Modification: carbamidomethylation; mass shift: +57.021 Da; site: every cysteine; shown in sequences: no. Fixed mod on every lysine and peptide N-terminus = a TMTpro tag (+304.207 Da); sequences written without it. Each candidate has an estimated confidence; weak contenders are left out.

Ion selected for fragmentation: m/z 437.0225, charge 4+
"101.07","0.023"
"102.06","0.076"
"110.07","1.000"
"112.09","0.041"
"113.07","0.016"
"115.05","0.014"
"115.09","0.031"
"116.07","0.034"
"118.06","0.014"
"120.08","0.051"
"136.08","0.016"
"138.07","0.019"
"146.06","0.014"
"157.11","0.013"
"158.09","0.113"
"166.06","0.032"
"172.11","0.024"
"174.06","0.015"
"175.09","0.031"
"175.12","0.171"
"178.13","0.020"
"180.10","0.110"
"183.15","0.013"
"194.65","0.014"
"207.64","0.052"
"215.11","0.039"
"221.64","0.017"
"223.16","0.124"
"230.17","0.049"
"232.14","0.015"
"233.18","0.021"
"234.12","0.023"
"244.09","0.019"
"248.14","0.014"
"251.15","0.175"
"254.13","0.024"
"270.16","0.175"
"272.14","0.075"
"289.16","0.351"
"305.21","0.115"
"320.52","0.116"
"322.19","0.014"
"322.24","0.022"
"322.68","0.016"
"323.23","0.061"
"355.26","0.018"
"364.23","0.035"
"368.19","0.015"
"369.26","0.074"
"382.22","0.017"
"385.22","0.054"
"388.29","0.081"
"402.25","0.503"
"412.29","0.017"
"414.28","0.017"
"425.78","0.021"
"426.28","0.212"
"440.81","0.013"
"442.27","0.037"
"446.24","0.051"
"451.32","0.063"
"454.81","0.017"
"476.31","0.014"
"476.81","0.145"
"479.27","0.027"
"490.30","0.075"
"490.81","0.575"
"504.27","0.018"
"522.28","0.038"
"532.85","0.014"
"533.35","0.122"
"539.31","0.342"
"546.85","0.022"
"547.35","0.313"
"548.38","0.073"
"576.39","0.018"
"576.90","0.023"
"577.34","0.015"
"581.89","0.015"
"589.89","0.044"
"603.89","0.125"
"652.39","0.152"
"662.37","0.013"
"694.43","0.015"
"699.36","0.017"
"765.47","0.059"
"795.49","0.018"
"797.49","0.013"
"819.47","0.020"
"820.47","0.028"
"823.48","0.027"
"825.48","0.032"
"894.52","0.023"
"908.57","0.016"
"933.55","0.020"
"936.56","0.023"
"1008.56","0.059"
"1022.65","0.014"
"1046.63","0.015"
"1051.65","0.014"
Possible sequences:
1. KNELLHLGGR (high)
Modifications: only the fixed ones
Calculated mass: 1744.0605 Da
Bonds covered: 9 of 9
Neutral mass: 1744.061 Da
Order not shown by the fragments: none
Annotation:
175.12: y1
232.14: y2
289.16: y3
402.25: y4
539.31: y5
270.16: y5++
652.39: y6
765.47: y7
894.52: y8
1008.56: y9
369.26: b1++
426.28: b2++
490.81: b3++
547.35: b4++
603.89: b5++
157.11: y1-H2O
158.09: y1-NH3
215.11: y2-NH3
272.14: y3-NH3
385.22: y4-NH3
522.28: y5-NH3
223.16: int. LH-CO
244.09: int. NE
251.15: int. LH
364.23: int. LLH
102.06: immonium E
110.07: immonium H
112.09: immonium R-NH3
305.21: intact tag

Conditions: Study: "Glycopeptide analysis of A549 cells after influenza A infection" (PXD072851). Sample details: organism: Homo sapiens; influenza A virus; strain: A549; material: cells; fraction: F13. Digestion protease: trypsin. Peptides were fragmented with HCD.